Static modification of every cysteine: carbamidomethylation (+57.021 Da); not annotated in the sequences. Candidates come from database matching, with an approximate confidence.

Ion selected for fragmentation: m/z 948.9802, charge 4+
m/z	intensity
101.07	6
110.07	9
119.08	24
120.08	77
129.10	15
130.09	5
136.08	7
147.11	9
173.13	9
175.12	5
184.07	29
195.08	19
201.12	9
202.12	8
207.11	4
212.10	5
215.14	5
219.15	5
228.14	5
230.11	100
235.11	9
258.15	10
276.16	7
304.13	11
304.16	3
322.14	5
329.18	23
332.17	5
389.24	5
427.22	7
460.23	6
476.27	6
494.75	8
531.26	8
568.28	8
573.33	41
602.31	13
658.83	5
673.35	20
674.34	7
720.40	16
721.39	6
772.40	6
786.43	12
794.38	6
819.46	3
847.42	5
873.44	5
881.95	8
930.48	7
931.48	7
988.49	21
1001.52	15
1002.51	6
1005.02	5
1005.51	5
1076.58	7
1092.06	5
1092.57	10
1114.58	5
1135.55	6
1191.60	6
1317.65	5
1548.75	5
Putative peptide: TQVPPHQAAALSDFFSSFVTLEDLDKEVFPSLEK 99%
PTMs: none
Calculated mass: 3791.8934 Da
Share of listed intensity explained: 68%
Cleavages seen: 20 of 33
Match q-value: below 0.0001
From protein: eIF-2-alpha kinase activator GCN1 (NCU05803, Q7S5P0)
What each peak is:
- 230.11: b2
- 120.08: imm(F)
- 573.33: y5
- 329.18: b3
- 720.40: y6
- 1001.52: b10
- 129.10: y1-18
- 304.13: internal FSS-18
- 258.15: y2-18
- 201.12: internal LS
- 235.11: internal FS
- 147.11: y1
- 110.07: imm(H)
- 173.13: internal LS-28
- 531.26: internal PPHQA
- 202.12: a2
- 881.95: y15^2+
- 427.22: internal PSLE
- 931.48: y16^2+
- 276.16: y2
- 1076.58: y9
- 930.48: b9
- 1002.51: y27^3+
- 101.07: imm(Q)
- 460.23: internal PPHQ
- 1191.60: y10
- 476.27: y4
- 1135.55: b31^3+
- 212.10: b2-18
- 322.14: internal FSS
- 1092.06: y19^2+
- 873.44: y15-17^2+
- 1114.58: b11
- 130.09: y1-17
- 215.14: internal TL
- 389.24: y3
- 658.83: b13^2+
- 1005.02: y17^2+
- 207.11: internal FS-28
- 819.46: y7

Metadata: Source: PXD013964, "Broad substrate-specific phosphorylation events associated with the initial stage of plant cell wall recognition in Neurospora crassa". Taxonomy: Neurospora crassa. Recorded for this sample: strain: FGSC 2489; genotype: wild type; medium: Vogel's salts, pre-grown on 2% sucrose; treatment: D-xylose; dose: 2 mM; time: 2 minute. Cleaved with trypsin. The mass spectrometer was Q Exactive.